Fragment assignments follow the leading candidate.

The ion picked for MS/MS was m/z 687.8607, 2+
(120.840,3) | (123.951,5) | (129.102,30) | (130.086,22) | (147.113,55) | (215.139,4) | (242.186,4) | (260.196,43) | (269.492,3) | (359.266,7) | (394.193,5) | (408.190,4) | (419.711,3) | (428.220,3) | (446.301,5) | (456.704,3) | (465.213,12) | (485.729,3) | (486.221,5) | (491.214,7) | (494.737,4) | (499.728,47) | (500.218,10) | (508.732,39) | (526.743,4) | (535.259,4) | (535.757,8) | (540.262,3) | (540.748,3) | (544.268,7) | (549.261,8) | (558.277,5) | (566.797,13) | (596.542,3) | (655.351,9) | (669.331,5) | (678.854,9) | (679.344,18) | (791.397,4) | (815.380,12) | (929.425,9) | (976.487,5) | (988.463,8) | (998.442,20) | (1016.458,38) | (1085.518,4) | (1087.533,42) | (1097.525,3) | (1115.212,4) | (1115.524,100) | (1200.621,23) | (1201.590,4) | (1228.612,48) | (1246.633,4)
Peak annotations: 147.113 = y1, 260.196 = y2, 359.266 = y3, 446.301 = y4, 976.487 = y9, 566.797 = y10(2+), 655.351 = b6, 815.380 = b7, 408.190 = b7(2+), 929.425 = b8, 465.213 = b8(2+), 1016.458 = b9, 508.732 = b9(2+), 1115.524 = b10, 1228.612 = b11, 129.102 = y1-H2O, 130.086 = y1-NH3, 242.186 = y2-H2O, 456.704 = b8-NH3(2+), 998.442 = b9-H2O, 499.728 = b9-H2O(2+), 500.218 = b9-NH3(2+), 549.261 = b10-H2O(2+), 215.139 = a2, 988.463 = a9, 1087.533 = a10, 678.854 = prec-H2O(2+), 679.344 = prec-NH3(2+)
Best hit: IERANAC(+57.02)NSVIK (confidence 99%)
Modifications: carbamidomethylation on C7
Observed mass: 1373.707 Da
Stretches of unproven order: I1-E2, A4-A6

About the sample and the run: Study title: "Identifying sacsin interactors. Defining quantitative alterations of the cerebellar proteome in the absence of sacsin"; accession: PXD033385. The study covers Homo sapiens and Mus musculus. Recorded for this sample: strain: C57BL/6; material: cerebellum; genotype: Sacs knockout; extract: whole tissue lysate (8 M urea); method: Orbitrap Exploris 480. Protein cleavage by trypsin. How were the ions fragmented? By HCD.